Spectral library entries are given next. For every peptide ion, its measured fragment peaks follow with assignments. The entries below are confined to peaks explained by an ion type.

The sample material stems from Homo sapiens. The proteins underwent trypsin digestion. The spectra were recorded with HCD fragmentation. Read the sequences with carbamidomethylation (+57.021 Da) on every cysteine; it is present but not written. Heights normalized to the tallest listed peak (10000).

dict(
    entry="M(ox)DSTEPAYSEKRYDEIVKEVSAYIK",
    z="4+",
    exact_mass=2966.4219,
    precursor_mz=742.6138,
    peak_list={129.102: (10000, "y1-18"), 130.086: (2683, "y1-17"), 136.076: (4863, "imm(Y)"), 147.113: (5939, "y1"), 199.071: (3435, "b2-64"), 260.197: (2373, "y2"), 263.069: (9116, "b2"), 286.103: (3252, "b3-64"), 322.141: (1649, "internal AYS"), 350.102: (1527, "b3"), 423.260: (1921, "y3"), 433.138: (1613, "b4-18"), 581.329: (3246, "y5"), 680.402: (1728, "y6"), 791.432: (1780, "y7-18"), 796.752: (8272, "y20^3"), 809.438: (4770, "y7"), 902.470: (1547, "y23^3"), 937.538: (3895, "y8"), 1029.052: (1686, "y17^2"), 1036.616: (2080, "y9"), 1110.591: (2946, "y18^2"), 1146.113: (1491, "y19^2"), 1194.629: (2846, "y20^2"), 1195.130: (4718, "y20^2 13C")}
)
Conf.: near certain, 99%

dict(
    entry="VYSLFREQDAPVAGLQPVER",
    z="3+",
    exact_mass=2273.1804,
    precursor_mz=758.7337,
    peak_list={169.133: (5786, "internal PV-28"), 175.119: (4141, "y1"), 197.128: (3037, "internal PV"), 235.144: (6436, "a2"), 263.139: (2086, "b2"), 268.165: (1827, "internal APV"), 483.253: (1768, "y4-17"), 500.282: (7759, "y4"), 628.339: (2499, "y5"), 798.447: (9160, "y7"), 869.483: (10000, "y8"), 968.554: (2971, "y9"), 1006.529: (3857, "y18^2"), 1065.604: (4883, "y10"), 1136.643: (2095, "y11"), 1138.551: (7856, "b9"), 1209.590: (6323, "b10")}
)
Conf.: near certain, 99%